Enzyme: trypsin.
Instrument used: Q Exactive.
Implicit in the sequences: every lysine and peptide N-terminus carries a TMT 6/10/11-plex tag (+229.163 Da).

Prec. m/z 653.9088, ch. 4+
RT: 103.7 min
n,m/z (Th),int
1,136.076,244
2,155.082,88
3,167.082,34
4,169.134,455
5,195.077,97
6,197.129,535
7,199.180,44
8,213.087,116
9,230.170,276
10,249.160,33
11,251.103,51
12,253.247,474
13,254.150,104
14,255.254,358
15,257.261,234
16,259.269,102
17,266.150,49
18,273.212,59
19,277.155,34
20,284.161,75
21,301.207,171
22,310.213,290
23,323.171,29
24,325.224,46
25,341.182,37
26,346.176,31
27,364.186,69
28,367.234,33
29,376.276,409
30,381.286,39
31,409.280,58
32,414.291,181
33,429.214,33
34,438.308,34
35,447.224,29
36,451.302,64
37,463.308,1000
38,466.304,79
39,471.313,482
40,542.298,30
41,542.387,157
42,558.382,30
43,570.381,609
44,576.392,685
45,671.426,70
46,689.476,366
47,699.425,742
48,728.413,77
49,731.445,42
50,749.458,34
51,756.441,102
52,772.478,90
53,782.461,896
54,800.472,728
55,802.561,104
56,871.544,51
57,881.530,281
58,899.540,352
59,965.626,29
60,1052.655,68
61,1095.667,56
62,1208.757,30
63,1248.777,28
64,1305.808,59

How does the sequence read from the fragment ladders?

The 4+ precursor at m/z 653.9088 corresponds to a neutral mass of 2611.606 Da.

Starting from water plus a proton (19.018), the y series reads from the C-terminus:
y1 376.276: +357.258 = K(+229.16)
y2 463.308: +87.032 = S
y3 576.392: +113.084 = L/I
y4 689.476: +113.084 = L/I
y5 802.561: +113.085 = L/I
y6 965.626: +163.065 = Y
y7 1052.655: +87.029 = S
y9 1248.777: +196.122 = a gap that fits P + V (order open)
y10 1305.808: +57.031 = G
MH+ exceeds the last y ion by 1306.81, corresponding to residues left unassigned

b ladder as read from the N-terminus, with a proton (1.007) as the base:
b1 301.207: +300.200 = A with the terminal +229.16
b2 414.291: +113.084 = L/I
b3 471.313: +57.022 = G
b4 570.381: +99.068 = V
b5 699.425: +129.044 = E
b6 800.472: +101.047 = T
b7 899.540: +99.068 = V
b9 1095.667: +196.127 = a gap that fits P + V (order open)
b10 1208.757: +113.090 = L/I

Across the two ladders, b 1208.757 to the complement of y 1305.808: 99.06 = V

From these steps alone: ALGVETV<196.127>LVG<196.122>SYLLLSK. Any L could be I.

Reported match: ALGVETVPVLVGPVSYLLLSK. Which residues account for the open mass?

PV weighs 196.121, for the gap of 196.127.
PV weighs 196.121, for the gap of 196.122.
Peptide mass: 2611.597 Da (calculated).

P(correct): 0.99
Peak identities: 136.076 imm. Y, 155.082 internal GP, 169.134 internal VP-CO, 197.129 internal VP, 230.170 tag ion, 249.160 internal YL-CO, 251.103 internal SY, 254.150 internal VGP, 266.150 internal PVS-H2O, 273.212 a1, 277.155 internal YL, 284.161 internal PVS, 301.207 b1, 310.213 internal PVL, 341.182 internal GPVS, 346.176 internal SYL-H2O, 364.186 internal SYL, 367.234 internal LVGP, 376.276 y1, 409.280 internal VPVL, 414.291 b2, 447.224 internal PVSY, 463.308 y2, 466.304 internal PVLVG, 471.313 b3, 542.387 a4, 558.382 y3-H2O, 570.381 b4, 576.392 y3, 671.426 a5, 689.476 y4, 699.425 b5, 772.478 a6, 782.461 b6-H2O, 800.472 b6, 802.561 y5, 871.544 precursor(3+), 881.530 b7-H2O, 899.540 b7, 965.626 y6, 1052.655 y7, 1095.667 b9, 1208.757 b10, 1248.777 y9, 1305.808 y10